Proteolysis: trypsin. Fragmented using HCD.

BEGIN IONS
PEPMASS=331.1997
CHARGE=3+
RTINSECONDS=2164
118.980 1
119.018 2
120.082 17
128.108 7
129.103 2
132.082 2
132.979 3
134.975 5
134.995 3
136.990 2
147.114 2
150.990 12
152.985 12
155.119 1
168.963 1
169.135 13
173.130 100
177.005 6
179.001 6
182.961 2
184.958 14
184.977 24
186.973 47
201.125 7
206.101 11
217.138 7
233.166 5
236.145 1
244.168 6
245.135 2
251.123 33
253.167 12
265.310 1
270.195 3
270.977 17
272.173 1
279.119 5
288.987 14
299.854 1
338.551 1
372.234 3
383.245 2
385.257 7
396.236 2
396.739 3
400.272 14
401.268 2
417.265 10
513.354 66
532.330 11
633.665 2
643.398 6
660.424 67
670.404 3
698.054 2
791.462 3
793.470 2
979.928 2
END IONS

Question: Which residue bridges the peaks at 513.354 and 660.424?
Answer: The match is phenylalanine (F): gap 147.070, residue mass 147.068.

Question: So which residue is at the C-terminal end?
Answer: Lysine, written K.

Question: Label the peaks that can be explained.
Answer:
mz,ion
120.082,immonium F
129.103,y1-H2O
147.114,y1
173.130,a2
201.125,b2
217.138,internal LM-CO
244.168,y2
245.135,internal LM
251.123,internal MF-CO
270.195,internal IR
279.119,internal MF
383.245,y3-NH3
396.236,y6++
400.272,y3
417.265,internal FIR
513.354,y4
643.398,y5-NH3
660.424,y5
791.462,y6

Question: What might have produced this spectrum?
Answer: SLMFIRPK, probability 99%

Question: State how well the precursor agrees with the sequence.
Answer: theoretical_mz=331.1968; error=+8.9 ppm.